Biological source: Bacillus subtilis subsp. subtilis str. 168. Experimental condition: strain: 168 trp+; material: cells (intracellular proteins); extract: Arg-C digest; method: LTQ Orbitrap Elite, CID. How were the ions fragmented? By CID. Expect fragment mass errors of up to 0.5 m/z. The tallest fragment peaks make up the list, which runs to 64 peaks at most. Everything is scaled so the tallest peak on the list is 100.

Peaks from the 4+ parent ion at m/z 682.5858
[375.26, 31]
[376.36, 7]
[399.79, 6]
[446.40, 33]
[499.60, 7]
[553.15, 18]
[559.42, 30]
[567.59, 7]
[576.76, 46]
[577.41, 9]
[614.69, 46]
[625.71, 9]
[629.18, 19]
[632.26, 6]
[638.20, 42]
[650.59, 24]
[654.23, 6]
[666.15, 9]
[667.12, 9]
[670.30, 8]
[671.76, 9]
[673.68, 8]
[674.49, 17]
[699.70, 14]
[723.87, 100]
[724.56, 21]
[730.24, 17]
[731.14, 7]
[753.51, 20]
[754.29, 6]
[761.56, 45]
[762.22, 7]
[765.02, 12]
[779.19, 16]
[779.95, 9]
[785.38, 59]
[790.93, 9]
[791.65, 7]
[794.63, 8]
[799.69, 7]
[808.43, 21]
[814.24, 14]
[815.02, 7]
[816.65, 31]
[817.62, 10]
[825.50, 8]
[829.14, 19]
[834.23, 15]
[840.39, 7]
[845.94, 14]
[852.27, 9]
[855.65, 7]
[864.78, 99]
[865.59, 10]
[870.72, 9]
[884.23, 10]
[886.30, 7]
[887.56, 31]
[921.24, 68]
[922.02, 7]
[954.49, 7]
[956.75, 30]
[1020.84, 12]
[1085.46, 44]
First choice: MVM(ox)KKESFSPSEMQAIAQELASLR (tentative, 50%) / M(ox)VMKKESFSPSEMQAIAQELASLR (doubtful, 35%) / MVMKKESFSPSEM(ox)QAIAQELASLR (doubtful, 15%)
The peaks do not settle the modification site.
From protein: UPF0435 protein YfkK (yfkK, O35019); Position in protein: 47-70; Measured neutral mass: 2726.314 Da
Peak annotations, assuming the first:
[375.26, 31] y3
[376.36, 7] y3 13C
[399.79, 6] ?
[446.40, 33] y4
[499.60, 7] ?
[553.15, 18] ?
[559.42, 30] y5
[567.59, 7] ?
[576.76, 46] b15+++
[577.41, 9] ?
[614.69, 46] b16+++
[625.71, 9] ?
[629.18, 19] ?
[632.26, 6] ?
[638.20, 42] b17+++
[650.59, 24] ?
[654.23, 6] ?
[666.15, 9] y12++
[667.12, 9] ?
[670.30, 8] ?
[671.76, 9] ?
[673.68, 8] ?
[674.49, 17] ?
[699.70, 14] b12++
[723.87, 100] b19+++
[724.56, 21] ?
[730.24, 17] ?
[731.14, 7] ?
[753.51, 20] ?
[754.29, 6] ?
[761.56, 45] b20+++
[762.22, 7] ?
[765.02, 12] b13++ or y14-H2O++
[779.19, 16] ?
[779.95, 9] ?
[785.38, 59] b21+++
[790.93, 9] ?
[791.65, 7] ?
[794.63, 8] ?
[799.69, 7] ?
[808.43, 21] ?
[814.24, 14] ?
[815.02, 7] ?
[816.65, 31] y7
[817.62, 10] y7 13C
[825.50, 8] ?
[829.14, 19] b14++
[834.23, 15] ?
[840.39, 7] ?
[845.94, 14] ?
[852.27, 9] ?
[855.65, 7] ?
[864.78, 99] b15++
[865.59, 10] ?
[870.72, 9] ?
[884.23, 10] ?
[886.30, 7] ?
[887.56, 31] y8
[921.24, 68] b16++
[922.02, 7] ?
[954.49, 7] ?
[956.75, 30] b17++
[1020.84, 12] b18++
[1085.46, 44] b19++